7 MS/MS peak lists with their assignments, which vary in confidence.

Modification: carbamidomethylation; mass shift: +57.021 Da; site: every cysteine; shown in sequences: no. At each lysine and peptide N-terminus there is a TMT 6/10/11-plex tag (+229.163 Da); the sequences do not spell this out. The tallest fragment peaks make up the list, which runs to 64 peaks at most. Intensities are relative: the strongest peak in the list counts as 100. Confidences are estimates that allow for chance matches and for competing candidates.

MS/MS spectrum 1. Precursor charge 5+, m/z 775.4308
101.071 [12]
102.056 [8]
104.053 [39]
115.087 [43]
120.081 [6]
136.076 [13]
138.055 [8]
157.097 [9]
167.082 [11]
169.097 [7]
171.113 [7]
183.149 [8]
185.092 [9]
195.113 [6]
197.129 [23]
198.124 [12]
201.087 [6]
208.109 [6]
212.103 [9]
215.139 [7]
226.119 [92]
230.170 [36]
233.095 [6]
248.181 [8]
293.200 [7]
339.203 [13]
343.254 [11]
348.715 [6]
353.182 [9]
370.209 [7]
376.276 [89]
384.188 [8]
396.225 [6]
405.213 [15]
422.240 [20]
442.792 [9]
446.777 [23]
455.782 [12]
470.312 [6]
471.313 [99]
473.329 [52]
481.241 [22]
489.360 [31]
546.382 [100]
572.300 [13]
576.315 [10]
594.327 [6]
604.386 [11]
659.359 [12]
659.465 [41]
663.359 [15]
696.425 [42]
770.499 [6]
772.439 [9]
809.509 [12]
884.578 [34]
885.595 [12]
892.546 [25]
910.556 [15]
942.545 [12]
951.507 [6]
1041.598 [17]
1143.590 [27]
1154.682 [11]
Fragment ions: no ion series assigned
Top hit: not identified

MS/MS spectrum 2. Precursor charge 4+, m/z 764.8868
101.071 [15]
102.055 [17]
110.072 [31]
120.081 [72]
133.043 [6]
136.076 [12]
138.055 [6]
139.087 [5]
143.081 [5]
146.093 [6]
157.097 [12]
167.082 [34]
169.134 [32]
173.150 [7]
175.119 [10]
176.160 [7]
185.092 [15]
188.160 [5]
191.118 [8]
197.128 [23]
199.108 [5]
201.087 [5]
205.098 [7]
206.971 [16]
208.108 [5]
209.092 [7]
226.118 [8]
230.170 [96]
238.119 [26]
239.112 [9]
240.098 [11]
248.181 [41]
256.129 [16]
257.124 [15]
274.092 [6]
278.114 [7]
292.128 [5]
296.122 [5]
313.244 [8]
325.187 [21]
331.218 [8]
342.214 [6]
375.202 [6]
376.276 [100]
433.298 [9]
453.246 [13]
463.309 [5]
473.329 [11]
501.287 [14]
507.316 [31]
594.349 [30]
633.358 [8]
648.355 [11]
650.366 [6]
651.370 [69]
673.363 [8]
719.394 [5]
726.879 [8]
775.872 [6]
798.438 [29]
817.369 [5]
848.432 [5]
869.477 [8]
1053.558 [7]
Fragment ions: no ion series assigned
Top hit: unassigned

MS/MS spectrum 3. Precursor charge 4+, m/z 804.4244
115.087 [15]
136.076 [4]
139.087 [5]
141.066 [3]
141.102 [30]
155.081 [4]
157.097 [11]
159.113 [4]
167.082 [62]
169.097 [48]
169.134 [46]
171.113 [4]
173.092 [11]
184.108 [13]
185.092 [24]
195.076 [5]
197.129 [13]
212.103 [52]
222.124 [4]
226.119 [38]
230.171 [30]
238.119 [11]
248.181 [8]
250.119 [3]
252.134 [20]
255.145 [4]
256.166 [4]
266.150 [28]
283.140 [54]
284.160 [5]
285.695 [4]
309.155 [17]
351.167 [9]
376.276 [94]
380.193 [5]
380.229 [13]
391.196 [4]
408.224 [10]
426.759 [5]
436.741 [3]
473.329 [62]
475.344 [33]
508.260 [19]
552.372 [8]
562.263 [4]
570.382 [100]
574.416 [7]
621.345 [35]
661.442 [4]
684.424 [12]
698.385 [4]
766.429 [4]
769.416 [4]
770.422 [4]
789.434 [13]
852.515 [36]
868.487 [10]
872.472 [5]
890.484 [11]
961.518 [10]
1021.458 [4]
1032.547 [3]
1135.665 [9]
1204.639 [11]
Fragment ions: no ion series assigned
Top hit: unidentified

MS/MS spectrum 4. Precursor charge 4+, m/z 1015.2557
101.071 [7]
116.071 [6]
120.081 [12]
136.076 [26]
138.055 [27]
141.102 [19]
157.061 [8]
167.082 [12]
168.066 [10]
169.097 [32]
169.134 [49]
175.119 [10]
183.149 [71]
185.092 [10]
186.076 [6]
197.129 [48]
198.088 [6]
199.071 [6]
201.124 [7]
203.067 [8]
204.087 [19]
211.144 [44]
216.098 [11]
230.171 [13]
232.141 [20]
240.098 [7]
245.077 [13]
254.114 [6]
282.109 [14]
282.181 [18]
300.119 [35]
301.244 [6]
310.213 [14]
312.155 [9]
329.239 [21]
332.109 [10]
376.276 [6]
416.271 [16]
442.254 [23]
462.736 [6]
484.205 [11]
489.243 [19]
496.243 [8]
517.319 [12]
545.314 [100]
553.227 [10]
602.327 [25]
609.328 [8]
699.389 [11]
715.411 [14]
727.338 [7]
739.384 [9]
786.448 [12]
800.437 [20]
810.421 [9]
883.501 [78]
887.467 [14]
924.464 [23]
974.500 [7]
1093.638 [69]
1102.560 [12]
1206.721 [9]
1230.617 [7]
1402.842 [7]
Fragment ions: no ion series assigned
Top hit: unassigned

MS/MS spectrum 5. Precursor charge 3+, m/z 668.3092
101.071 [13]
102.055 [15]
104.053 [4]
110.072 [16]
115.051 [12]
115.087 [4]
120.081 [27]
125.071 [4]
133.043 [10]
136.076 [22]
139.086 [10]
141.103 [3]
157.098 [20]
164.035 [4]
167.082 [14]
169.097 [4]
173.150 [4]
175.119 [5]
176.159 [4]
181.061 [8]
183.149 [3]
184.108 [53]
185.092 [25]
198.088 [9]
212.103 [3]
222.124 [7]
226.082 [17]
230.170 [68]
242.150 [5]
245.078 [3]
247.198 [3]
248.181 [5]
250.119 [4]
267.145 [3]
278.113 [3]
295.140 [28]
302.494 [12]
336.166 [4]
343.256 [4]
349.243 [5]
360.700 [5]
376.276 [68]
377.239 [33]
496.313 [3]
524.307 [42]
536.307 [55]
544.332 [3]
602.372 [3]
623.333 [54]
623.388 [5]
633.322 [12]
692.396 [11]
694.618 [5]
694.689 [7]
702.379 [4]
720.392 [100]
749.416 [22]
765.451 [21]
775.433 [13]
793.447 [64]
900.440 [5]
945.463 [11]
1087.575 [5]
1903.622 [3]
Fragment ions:
y(1) 376.276
y(2) 536.307
y(3) 623.333
y(4) 720.392
y(4)++ 360.700
b(1) 377.239
b(2) 524.307
y(4)-H2O 702.379
b(4)-H3PO4 692.396
b(5)-H3PO4 793.447
a(1) 349.243
a(2) 496.313
PS-CO internal 157.098
PS-H2O internal 167.082
PS internal 185.092
immonium Q 101.071
immonium F 120.081
immonium C(cam) 133.043
cleaved tag 230.170
Top hit: FFVS(ph)TPS(ph)QPSCK
How sure: toss-up
Alternative assignments: FFVST(ph)PS(ph)QPSCK, toss-up
From protein: Transient receptor potential cation channel subfamily M member 7 (TRPM7, Q96QT4); Position in protein: 1401-1412; Organism: Homo sapiens

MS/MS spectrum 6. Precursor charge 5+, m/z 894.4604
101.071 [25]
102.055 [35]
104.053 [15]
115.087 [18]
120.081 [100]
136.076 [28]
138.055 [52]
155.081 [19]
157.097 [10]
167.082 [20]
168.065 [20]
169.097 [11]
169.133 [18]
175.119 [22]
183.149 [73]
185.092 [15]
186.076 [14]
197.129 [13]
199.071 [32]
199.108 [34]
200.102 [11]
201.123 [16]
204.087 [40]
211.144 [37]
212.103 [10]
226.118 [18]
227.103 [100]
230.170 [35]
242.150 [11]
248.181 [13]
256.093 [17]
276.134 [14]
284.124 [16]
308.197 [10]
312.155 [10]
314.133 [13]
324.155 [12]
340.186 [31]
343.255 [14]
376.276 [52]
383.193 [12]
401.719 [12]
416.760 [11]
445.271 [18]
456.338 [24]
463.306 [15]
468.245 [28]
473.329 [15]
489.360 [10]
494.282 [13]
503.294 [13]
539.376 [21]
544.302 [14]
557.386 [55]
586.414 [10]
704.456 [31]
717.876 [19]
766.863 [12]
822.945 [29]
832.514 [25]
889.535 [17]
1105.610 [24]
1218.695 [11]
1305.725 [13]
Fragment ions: no ion series assigned
Top hit: unassigned

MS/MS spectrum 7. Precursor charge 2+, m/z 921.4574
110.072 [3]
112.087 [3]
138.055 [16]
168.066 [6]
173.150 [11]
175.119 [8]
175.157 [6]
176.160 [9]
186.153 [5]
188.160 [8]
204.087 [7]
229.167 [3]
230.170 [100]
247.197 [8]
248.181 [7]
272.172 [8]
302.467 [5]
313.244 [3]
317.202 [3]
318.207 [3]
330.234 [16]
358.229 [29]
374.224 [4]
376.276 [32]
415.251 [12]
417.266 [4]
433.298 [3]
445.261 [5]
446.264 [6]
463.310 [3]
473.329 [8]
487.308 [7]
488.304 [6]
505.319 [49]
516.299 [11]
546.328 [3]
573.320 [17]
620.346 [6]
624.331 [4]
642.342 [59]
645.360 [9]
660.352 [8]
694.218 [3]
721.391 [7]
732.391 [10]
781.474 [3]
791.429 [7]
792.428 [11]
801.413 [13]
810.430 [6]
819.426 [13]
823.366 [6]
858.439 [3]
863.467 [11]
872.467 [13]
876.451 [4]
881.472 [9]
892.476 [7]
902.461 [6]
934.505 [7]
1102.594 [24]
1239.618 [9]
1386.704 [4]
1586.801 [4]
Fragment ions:
y(1) 376.276
y(2) 505.319
y(3) 620.346
y(4) 721.391
y(5) 792.428
y(6) 863.467
y(7) 934.505
y(9) 1102.594
b(1) 358.229
b(2) 415.251
b(3) 516.299
b(4) 573.320
y(2)-H2O 487.308
y(13)-H3PO4 1386.704
b(5)-H3PO4 642.342
b(7)-H3PO4 810.430
b(8)-H3PO4 881.472
b(12)-H3PO4 1239.618
a(1) 330.234
a(3) 488.304
precursor-H3PO4++ 872.467
cleaved tag 230.170
Top hit: QGTGS(ph)PAAAATDEK
How sure: near certain
Alternative assignments: none in contention
Formula: C68[13C]8H127N18[15N]2O30P; Theoretical neutral mass: 1840.8974 Da; From protein: Zinc finger protein ZFPM1 (ZFPM1, Q8IX07); Position in protein: 268-281; Organism: Homo sapiens

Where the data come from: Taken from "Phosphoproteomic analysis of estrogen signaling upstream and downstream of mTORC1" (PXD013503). Source organism: Homo sapiens. The study examines how estrogen signaling in breast cancer cells acts upstream and downstream of mTORC1 by comparing phosphoproteomes of cells treated with estrogen alone or with estrogen plus the mTOR inhibitor rapamycin. The samples were TMT-labelled and pooled, and each run holds all conditions mixed. The instrument used was Q Exactive.